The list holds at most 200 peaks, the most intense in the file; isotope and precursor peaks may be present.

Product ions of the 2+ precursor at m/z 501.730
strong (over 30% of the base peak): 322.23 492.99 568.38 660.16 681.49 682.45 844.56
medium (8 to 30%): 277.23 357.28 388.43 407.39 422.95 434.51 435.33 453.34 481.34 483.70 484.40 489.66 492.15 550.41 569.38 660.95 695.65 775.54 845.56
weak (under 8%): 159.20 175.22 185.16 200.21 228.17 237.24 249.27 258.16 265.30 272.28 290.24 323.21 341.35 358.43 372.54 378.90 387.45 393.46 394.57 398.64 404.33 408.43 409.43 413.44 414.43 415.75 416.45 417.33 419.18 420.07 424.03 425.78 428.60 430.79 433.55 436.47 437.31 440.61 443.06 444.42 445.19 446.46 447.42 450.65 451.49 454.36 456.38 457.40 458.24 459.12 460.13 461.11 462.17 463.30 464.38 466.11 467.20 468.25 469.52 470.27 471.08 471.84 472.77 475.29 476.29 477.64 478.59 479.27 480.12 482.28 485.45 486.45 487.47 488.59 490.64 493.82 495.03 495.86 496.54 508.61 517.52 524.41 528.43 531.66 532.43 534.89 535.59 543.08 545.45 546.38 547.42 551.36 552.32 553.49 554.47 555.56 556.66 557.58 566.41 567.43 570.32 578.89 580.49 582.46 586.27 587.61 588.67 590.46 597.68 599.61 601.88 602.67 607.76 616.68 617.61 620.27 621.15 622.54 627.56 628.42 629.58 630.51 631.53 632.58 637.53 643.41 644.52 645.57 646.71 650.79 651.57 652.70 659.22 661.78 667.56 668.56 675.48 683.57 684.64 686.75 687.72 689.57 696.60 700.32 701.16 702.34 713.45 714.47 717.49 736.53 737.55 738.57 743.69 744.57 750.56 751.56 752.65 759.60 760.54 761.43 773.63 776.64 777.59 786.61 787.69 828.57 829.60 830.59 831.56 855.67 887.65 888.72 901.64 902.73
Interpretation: TGYIDYDR [99%]
Modifications: none | Share of listed intensity explained: 43% | Backbone bonds with an ion: 5 of 7 | Precursor neutral mass: 1001.445 Da
Identified fragments: 159.20 b2, 272.28 y2-H2O, 290.24 y2, 322.23 b3, 407.39 a4, 422.95 y6^2, 435.33 b4, 436.47 b4 isotope, 453.34 y3, 454.36 y3 isotope, 492.99 prec-H2O^2, 550.41 b5, 568.38 y4, 569.38 y4 isotope, 681.49 y5, 682.45 y5 isotope, 713.45 b6, 844.56 y6, 845.56 y6 isotope

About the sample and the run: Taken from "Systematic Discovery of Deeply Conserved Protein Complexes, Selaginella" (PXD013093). The sample analysed here came from Selaginella moellendorffii. Experimental condition: run type: fraction series; material: green tissue; extract: native protein extract, size exclusion chromatography; fraction: SEC fraction 20. Digested with trypsin. The mass spectrometer was Orbitrap Fusion Lumos. Expect fragment mass errors of up to 0.5 m/z.